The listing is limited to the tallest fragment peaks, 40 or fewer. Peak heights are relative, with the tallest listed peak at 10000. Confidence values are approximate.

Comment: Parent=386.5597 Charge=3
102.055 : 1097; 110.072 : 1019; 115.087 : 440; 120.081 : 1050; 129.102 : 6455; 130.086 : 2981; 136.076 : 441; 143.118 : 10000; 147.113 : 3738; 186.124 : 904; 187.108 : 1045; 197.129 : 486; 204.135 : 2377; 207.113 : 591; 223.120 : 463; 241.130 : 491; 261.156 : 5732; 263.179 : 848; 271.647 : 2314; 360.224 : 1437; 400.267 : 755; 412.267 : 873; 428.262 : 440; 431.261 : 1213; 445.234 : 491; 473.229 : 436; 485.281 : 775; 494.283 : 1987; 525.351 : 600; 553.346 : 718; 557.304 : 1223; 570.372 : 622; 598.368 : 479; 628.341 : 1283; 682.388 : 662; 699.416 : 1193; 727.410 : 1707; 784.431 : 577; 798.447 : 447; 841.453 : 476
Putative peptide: [+57.0215]-ITRGIEAVGGK
Match probability: 90%
Lower-ranked matches: none found
Molecular formula: C49H88N16O16
Monoisotopic mass: 1156.6564 Da
Precursor mass error: +0.7 ppm
Explained intensity: 78%
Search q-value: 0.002
Protein match: Cytochrome b-c1 complex subunit 2, mitochondrial (Uqcrc2, Q9DB77)
Position in protein: 99-109
Organism: Mus musculus
Neutral mass: 1156.657 Da
Order taken from the database: T2-R3
Peak annotations: [(143.118, "a1+"), (129.102, "y1-H2O+"), (261.156, "y3+"), (147.113, "y1+"), (130.086, "y1-NH3+"), (204.135, "y2+"), (271.647, "y6-H2O++"), (494.283, "y10++"), (727.410, "b6+"), (360.224, "y4+"), (431.261, "y5+"), (699.416, "a6+"), (102.055, "imm(E)"), (187.108, "y2-NH3+"), (186.124, "y2-H2O+"), (485.281, "b4+"), (400.267, "a3+"), (570.372, "a5+"), (598.368, "b5+"), (798.447, "b7+"), (428.262, "b3+")]

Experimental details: The specimen is from Mus musculus. Sample conditions: fraction: SAX fraction pH 11. Digestion was done with trypsin. Ion dissociation was performed by HCD.